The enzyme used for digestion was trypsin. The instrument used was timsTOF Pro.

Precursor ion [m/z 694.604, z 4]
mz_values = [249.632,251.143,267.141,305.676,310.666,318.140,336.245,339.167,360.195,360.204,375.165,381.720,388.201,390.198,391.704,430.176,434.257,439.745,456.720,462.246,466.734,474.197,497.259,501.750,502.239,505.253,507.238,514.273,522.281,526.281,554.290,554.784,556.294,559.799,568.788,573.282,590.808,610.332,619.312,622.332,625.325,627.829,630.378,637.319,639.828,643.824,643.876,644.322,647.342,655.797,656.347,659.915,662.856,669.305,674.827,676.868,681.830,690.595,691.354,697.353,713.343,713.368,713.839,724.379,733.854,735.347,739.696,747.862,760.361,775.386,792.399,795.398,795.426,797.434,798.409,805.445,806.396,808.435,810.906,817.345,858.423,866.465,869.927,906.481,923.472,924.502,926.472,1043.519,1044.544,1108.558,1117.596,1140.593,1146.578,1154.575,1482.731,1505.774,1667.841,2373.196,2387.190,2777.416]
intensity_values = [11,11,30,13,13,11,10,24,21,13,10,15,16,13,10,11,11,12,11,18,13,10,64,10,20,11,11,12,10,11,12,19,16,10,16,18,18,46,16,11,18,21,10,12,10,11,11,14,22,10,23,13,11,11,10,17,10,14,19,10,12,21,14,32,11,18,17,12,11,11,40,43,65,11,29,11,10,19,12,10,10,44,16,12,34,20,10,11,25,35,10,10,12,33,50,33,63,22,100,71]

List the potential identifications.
{"MAGKPAC(+57.02)TLLHLGPGYANGAANLHNAR": "99%"}

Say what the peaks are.
y3 +NAR 360.195 | y4 +H 497.259 | y5 +L 610.332 | y5++ 305.676 | y6 +N 724.379 | y7 +A 795.426 | y8 +A 866.465 | y9 +G 923.472 | y9++ 462.246 | y11 +AN 1108.558 | y11++ 554.784 | y14++ +PGY 713.343 | y15 +G 1482.731 | y16++ +L 798.409 | b4 388.201 | b6 +PA 556.294 | b10 1043.519 | b10++ 522.281 | b11++ +H 590.808 | b12++ +L 647.342 | b16 1667.841 | b17++ +A 869.927 | b19+++ +NG 637.319 | y17-NH3++ 858.423 | b9-H2O++ 456.720 | a4 360.204 | internal-GPGY 375.165 | internal-PAC(+57.02)T 430.176 | internal-PAC(+57.02)TLL 656.347 | y14++ 13C 713.839

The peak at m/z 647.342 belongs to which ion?
Peak m/z 647.342 -> b12++: the first 12 residues (MAGKPACTLLHL), charge 2+.

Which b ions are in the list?
b4, b6, b10, b11, b12, b16, b17 and b19.

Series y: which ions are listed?
y3, y4, y5, y6, y7, y8, y9, y11, y14, y15 and y16.